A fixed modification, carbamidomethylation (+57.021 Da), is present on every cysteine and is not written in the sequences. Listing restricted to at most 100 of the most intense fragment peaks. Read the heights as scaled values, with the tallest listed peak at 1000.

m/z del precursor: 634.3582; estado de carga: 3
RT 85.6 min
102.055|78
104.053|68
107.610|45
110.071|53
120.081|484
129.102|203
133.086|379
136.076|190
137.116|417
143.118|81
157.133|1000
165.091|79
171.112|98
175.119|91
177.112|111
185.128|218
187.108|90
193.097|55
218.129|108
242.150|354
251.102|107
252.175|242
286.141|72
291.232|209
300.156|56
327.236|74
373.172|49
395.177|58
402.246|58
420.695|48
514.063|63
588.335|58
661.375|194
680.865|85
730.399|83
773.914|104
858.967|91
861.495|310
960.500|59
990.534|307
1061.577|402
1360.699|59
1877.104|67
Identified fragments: 175.119 [y1 +R] | 402.246 [y3 +NL] | 661.375 [y5 +MK] | 861.495 [y7 +SI] | 990.534 [y8 +E] | 1061.577 [y9 +A] | 680.865 [y12^2 +ADL] | 730.399 [y13^2 +V] | 773.914 [y14^2 +S] | 858.967 [y16^2 +GL] | 185.128 [b2 +AI] | 242.150 [b3 +G] | 157.133 [a2] | 143.118 [internal IG-CO] | 171.112 [internal IG] | 187.108 [internal SV] | 286.141 [internal VAD] | 300.156 [internal ADL] | 373.172 [internal SVAD] | 102.055 [imm(E)] | 104.053 [imm(M)]
Shortlist: {"AIGLSVADLAESIMKNLR": "firm, 99%"}
PTMs: none | Formula: C82H145N23O26S | Precursor mass error: +4.0 ppm | Protein's organism: Homo sapiens | Neutral mass: 1900.053 Da

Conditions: Sample origin: Homo sapiens. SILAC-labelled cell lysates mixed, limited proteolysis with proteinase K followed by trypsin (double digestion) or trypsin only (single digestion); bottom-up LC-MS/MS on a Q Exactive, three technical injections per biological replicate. Recorded for this sample: strain: MCF-7; material: cell lysate; method: SILAC, Q Exactive; silac pair: MCF-7 vs MCF-7 control. The fragmentation method was HCD.